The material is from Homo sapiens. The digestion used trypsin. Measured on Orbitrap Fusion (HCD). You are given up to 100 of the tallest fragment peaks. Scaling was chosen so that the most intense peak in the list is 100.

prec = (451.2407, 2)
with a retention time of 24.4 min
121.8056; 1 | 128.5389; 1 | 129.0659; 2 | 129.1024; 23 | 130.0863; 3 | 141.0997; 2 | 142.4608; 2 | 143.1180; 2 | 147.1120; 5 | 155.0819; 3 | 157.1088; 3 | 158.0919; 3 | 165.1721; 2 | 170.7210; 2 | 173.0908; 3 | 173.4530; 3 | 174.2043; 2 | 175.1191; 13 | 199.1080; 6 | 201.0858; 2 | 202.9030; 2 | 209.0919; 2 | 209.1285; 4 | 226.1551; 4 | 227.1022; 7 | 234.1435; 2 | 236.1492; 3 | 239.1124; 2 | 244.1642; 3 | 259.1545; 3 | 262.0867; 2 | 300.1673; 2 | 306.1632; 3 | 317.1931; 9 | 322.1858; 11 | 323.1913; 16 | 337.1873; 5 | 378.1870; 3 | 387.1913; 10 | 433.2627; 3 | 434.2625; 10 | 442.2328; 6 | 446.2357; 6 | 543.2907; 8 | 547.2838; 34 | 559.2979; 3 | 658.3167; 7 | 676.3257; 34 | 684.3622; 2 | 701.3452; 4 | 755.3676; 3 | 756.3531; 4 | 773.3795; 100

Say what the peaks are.
mz,ion
175.1191,y1 +R
317.1931,y3 +AA
446.2357,y4 +E
547.2838,y5 +T
676.3257,y6 +E
773.3795,y7 +P
387.1913,y7^2
226.1551,b2 +KP
157.1088,y1-18
158.0919,y1-17
300.1673,y3-17
658.3167,y6-18
755.3676,y7-18
756.3531,y7-17
378.1870,y7-18^2
209.1285,b2-17
337.1873,b3-18
442.2328,precursor-18^2
173.0908,internal EA-28
199.1080,internal PE-28
201.0858,internal EA
209.0919,internal PE-18
227.1022,internal PE

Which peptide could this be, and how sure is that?
#1 KPETEAAR: near certain, 99%

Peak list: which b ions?
b2.

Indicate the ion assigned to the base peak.
m/z 773.3795 is y7: the last 7 residues (PETEAAR), charge 1+.

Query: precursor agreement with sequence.
The m/z should be 451.2405 in theory, so the error is +0.4 ppm.